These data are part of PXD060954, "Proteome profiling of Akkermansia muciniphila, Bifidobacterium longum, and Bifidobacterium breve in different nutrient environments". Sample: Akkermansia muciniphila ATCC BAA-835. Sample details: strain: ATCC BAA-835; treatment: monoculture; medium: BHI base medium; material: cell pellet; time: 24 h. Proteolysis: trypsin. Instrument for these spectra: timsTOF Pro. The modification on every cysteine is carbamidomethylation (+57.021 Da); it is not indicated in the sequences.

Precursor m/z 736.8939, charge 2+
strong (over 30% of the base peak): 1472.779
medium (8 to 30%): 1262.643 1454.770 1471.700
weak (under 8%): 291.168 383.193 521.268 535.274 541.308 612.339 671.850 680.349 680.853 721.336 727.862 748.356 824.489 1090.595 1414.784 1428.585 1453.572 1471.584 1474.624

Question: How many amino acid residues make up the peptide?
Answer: 14 amino acid residues.

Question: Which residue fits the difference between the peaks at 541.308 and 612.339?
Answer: For a gap of 71.031, the match is alanine (A), with residue mass 71.037.

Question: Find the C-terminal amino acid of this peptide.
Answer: K, lysine.

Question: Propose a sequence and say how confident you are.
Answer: LPN(+0.98)GHEVLAHISGK
Assignment confidence: very likely
Next best: n/a

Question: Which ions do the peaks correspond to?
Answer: 1472.779 = p, 1262.643 = y_12, 680.853 = y_13^2 isotope, 680.349 = y_13^2, 1090.595 = y_10, 535.274 = b_10^2, 824.489 = y_8, 383.193 = b_4, 671.850 = y_13-NH3^2, 748.356 = b_7, 612.339 = y_6, 291.168 = y_3, 541.308 = y_5